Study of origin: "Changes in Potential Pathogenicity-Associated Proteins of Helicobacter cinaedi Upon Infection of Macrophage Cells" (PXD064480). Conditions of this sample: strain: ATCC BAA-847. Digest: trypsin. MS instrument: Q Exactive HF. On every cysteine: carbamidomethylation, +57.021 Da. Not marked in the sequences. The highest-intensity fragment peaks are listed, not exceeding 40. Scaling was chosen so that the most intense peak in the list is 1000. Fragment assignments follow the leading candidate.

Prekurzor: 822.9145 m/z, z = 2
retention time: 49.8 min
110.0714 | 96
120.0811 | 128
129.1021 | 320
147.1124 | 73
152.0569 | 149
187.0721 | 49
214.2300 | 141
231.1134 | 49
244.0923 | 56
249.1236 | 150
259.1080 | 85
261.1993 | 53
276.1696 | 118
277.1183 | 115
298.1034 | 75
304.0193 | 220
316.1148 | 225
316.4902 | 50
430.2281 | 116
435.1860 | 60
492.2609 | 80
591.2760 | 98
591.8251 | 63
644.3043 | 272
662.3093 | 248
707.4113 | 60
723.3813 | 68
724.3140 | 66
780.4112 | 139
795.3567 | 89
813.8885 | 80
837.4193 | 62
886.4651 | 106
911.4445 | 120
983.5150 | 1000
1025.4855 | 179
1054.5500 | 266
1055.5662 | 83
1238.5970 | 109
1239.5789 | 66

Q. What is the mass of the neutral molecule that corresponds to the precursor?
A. 1643.814 Da, from (m/z − 1.00728) × 2.

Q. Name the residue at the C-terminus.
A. Lysine (K).

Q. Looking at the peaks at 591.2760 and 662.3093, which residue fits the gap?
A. For a gap of 71.0333, the match is alanine (A), with residue mass 71.0371.

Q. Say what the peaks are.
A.
120.0811 → immonium F
129.1021 → y1-H2O
147.1124 → y1
187.0721 → b2
249.1236 → EF-CO internal
259.1080 → EF-H2O internal
276.1696 → FK internal
277.1183 → EF internal
298.1034 → b3-H2O
316.1148 → b3
492.2609 → y9(2+)
591.2760 → b5
591.8251 → y11(2+)
644.3043 → b6-H2O
662.3093 → b6
886.4651 → y8
983.5150 → y9
1054.5500 → y10

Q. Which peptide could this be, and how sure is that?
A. EGEFKAPPNASEQIK
P(correct): 0.99

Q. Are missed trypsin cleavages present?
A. Uncut after K5; total 1.

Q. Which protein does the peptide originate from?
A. Uncharacterized protein (HCBAA847_1551, A0AAI8MNJ4), residues 1056 to 1070.